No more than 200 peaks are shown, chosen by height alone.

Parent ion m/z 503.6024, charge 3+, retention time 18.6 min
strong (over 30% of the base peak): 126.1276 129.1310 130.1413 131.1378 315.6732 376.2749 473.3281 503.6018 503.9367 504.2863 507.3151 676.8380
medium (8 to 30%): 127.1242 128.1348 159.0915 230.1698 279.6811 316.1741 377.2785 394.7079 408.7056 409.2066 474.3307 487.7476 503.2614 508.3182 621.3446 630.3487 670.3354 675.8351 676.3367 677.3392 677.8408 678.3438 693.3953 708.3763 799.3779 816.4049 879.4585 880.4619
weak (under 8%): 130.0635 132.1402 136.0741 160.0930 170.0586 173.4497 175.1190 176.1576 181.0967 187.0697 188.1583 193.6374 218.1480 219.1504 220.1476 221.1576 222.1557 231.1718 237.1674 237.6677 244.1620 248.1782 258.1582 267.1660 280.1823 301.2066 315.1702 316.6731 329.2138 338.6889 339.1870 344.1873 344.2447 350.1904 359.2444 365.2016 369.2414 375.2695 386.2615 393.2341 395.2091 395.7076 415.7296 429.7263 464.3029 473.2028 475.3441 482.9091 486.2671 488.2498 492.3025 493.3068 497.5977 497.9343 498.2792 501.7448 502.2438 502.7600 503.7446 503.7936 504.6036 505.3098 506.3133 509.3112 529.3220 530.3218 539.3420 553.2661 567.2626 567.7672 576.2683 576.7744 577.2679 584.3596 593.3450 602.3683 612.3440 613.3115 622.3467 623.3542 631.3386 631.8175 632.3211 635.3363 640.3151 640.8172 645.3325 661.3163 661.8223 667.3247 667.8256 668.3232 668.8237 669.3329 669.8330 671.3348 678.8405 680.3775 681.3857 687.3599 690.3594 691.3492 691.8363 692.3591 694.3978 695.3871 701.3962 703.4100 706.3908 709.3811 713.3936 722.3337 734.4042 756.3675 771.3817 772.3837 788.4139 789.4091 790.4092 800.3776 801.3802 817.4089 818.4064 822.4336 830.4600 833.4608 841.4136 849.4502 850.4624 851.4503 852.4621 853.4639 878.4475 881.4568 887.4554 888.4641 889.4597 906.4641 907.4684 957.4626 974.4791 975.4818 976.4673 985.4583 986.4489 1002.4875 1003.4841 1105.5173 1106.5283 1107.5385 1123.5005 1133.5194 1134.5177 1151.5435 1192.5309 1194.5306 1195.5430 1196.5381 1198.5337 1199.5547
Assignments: 376.2749 y1, 507.3151 y2, 693.3953 y3, 822.4336 y4, 879.4585 y5, 193.6374 b1²⁺, 258.1582 b2²⁺, 630.3487 b3, 315.6732 b3²⁺, 687.3599 b4, 344.1873 b4²⁺, 816.4049 b5, 408.7056 b5²⁺, 1002.4875 b6, 501.7448 b6²⁺, 1133.5194 b7, 567.2626 b7²⁺, 359.2444 y1-NH3, 338.6889 y3-NH3²⁺, 976.4673 y6-H2O, 1105.5173 y7-H2O, 553.2661 y7-H2O²⁺, 498.2792 b2-NH3, 613.3115 b3-NH3, 670.3354 b4-NH3, 799.3779 b5-NH3, 985.4583 b6-NH3, 788.4139 a5, 497.5977 p-H2O³⁺, 503.6018 p³⁺, 187.0697 GE internal, 159.0915 W immonium, 230.1698 cleaved tag, 126.1276 reporter, 127.1242 reporter, 128.1348 reporter, 129.1310 reporter, 130.1413 reporter, 131.1378 reporter, 132.1402 reporter isotope, 160.0930 W immonium isotope, 231.1718 cleaved tag isotope, 316.1741 b3²⁺ isotope, 316.6731 b3²⁺ 2nd isotope, 339.1870 y3-NH3²⁺ isotope, 377.2785 y1 isotope, 409.2066 b5²⁺ isotope, 497.9343 p-H2O³⁺ isotope, 502.2438 b6²⁺ isotope, 503.9367 p³⁺ isotope, 508.3182 y2 isotope, 567.7672 b7²⁺ isotope, 671.3348 b4-NH3 isotope, 694.3978 y3 isotope, 800.3776 b5-NH3 isotope, 801.3802 b5-NH3 2nd isotope, 817.4089 b5 isotope, 818.4064 b5 2nd isotope, 880.4619 y5 isotope, 1003.4841 b6 isotope, 1106.5283 y7-H2O isotope, 1107.5385 y7-H2O 2nd isotope, 1134.5177 b7 isotope
Proposed sequence: (+229.16)-REDGEWMK(+229.16) - 99%
Mods: a TMT 6/10/11-plex tag on the N-terminus and a TMT 6/10/11-plex tag on K8; Chemical formula: C60[13C]8H107N15[15N]2O19S; Theoretical neutral mass: 1507.7859 Da; Error: -0.3 ppm; Intensity explained: 56%; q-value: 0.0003; Protein match: Succinate dehydrogenase [ubiquinone] flavoprotein subunit 1, mitochondrial (SDH1-1, O82663); Location: 590-597; Species: Arabidopsis thaliana; Observed mass: 1507.785 Da; Residues the ladder does not order: none

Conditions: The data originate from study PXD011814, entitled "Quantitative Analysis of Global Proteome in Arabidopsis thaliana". The sample comes from Arabidopsis thaliana. Recorded for this sample: material: seedling. The protease here was trypsin. Instrument and fragmentation method: Q Exactive, HCD.